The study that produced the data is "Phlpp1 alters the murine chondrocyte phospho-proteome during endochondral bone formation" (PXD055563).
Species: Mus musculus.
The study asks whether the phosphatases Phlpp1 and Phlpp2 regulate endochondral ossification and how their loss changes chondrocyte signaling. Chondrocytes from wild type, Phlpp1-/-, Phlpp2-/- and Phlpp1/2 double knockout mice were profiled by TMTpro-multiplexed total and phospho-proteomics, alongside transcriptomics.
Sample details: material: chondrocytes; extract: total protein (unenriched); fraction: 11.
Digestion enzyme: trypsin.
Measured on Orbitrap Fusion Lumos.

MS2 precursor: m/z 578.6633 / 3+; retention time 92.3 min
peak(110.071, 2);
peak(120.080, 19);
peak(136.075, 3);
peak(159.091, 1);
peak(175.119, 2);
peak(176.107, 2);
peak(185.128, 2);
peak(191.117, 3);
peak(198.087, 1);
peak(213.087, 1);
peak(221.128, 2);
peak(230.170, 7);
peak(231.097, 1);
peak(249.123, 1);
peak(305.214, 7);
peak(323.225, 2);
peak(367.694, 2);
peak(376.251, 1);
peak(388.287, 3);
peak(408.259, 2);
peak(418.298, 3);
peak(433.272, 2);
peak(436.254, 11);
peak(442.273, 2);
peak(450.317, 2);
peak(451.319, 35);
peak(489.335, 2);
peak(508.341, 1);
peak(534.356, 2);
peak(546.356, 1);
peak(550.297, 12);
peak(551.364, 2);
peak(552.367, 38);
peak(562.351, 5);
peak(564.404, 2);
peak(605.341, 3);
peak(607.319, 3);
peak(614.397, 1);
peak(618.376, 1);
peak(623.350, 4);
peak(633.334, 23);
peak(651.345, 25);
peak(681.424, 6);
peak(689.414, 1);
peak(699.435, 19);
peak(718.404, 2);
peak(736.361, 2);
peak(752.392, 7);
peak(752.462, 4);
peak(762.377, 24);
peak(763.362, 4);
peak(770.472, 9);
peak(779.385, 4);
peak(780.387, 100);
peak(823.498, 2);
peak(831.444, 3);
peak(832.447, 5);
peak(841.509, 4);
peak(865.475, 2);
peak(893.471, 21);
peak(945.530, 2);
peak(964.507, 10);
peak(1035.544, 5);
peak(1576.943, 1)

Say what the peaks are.
120.080  F immonium
185.128  internal LA
213.087  internal TE-H2O
221.128  internal FT-CO
231.097  internal TE
249.123  internal FT
305.214  whole tag
408.259  a1
436.254  b1
451.319  y1
534.356  y2-H2O
550.297  b2
552.367  y2
623.350  a3
633.334  b3-H2O
651.345  b3
681.424  y3-H2O
699.435  y3
752.392  a4
752.462  y4-H2O
762.377  b4-H2O
763.362  b4-NH3
770.472  y4
780.387  b4
823.498  y5-H2O
841.509  y5
865.475  a5
893.471  b5
964.507  b6
1035.544  b7

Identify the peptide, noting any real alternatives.
1) (tmtpro)-MNTELAAFTK(tmtpro) [0.99]

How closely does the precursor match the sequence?
Theoretical m/z 578.6632; mass error +0.1 ppm.